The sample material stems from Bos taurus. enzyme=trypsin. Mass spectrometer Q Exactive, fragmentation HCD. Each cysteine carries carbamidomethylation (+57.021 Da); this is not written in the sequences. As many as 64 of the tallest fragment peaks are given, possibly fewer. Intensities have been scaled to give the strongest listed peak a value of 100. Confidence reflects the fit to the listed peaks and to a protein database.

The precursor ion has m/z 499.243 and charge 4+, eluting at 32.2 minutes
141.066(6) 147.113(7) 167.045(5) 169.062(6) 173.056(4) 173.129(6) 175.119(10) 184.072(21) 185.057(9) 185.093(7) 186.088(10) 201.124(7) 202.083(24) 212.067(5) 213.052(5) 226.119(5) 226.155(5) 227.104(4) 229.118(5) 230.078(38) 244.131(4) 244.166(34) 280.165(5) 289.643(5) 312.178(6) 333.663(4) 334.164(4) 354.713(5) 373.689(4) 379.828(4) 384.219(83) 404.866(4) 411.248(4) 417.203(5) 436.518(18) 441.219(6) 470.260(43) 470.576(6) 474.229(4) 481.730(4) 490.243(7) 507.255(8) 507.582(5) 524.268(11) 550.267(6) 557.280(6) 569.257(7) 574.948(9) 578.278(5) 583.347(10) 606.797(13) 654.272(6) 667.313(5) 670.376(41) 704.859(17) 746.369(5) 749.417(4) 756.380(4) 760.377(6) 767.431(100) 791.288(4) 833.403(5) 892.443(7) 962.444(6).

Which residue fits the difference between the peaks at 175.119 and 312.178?
The residue matching the gap of 137.059 is histidine (H), residue mass 137.059.

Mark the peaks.
y1	175.119
y2	312.178
y3	441.219
y4	578.278
y4^2+	289.643
y6	746.369
y6^2+	373.689
y7	833.403
y7^2+	417.203
y8	962.444
y8^2+	481.730
y10^2+	606.797
y10^3+	404.866
y12^2+	704.859
y15^3+	574.948
b2	173.056
y13-H2O^2+	760.377
a3	244.131

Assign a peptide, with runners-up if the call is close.
DGVGQEPVHLESPAHEHR
Confidence: very high

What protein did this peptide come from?
Alpha-1B-glycoprotein (A1BG, Q2KJF1), residues 63 to 80.

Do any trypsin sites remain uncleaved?
Count: 0.